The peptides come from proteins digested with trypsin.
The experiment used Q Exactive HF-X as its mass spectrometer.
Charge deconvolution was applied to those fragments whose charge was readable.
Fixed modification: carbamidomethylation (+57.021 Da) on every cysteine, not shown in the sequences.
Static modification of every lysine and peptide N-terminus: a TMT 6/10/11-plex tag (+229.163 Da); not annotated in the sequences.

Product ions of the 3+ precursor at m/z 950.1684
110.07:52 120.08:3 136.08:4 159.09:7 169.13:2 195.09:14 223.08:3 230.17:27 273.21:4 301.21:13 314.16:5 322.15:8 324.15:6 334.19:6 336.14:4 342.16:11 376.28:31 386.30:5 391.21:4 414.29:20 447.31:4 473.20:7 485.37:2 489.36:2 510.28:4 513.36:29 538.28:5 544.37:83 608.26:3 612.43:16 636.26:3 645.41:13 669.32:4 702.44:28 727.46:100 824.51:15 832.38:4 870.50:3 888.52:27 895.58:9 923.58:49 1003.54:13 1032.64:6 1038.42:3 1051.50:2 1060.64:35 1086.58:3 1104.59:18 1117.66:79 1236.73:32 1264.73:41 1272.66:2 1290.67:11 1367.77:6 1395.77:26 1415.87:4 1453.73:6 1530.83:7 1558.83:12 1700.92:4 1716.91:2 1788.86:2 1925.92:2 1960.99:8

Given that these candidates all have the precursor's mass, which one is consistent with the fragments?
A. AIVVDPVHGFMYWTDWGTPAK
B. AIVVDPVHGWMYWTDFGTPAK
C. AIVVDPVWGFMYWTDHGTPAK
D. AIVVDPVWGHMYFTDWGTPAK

A
Matching b and y ions: 25 for A, 16 for B, 13 for C and 17 for D.

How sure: 99%
Peak labels: {"immonium H": 110.07, "immonium F": 120.08, "immonium Y": 136.08, "immonium W": 159.09, "int. HG": 195.09, "tag ion": 230.17, "a1": 273.21, "b1": 301.21, "int. PVH": 334.19, "int. GFM": 336.14, "int. HGF": 342.16, "y1": 376.28, "a2": 386.30, "int. PVHG": 391.21, "b2": 414.29, "y2": 447.31, "int. HGFM": 473.20, "a3": 485.37, "b3": 513.36, "int. PVHGF": 538.28, "y3": 544.37, "b4": 612.43, "y4": 645.41, "int. PVHGFM": 669.32, "y5": 702.44, "b5": 727.46, "b6": 824.51, "y6-18": 870.50, "y6": 888.52, "a7": 895.58, "b7": 923.58, "y7": 1003.54, "a8": 1032.64, "b8": 1060.64, "y8-18": 1086.58, "y8": 1104.59, "b9": 1117.66, "a10": 1236.73, "b10": 1264.73, "y9-18": 1272.66, "y9": 1290.67, "a11": 1367.77, "b11": 1395.77, "y10": 1453.73, "a12": 1530.83, "b12": 1558.83, "y13": 1788.86, "y14": 1925.92, "b15": 1960.99}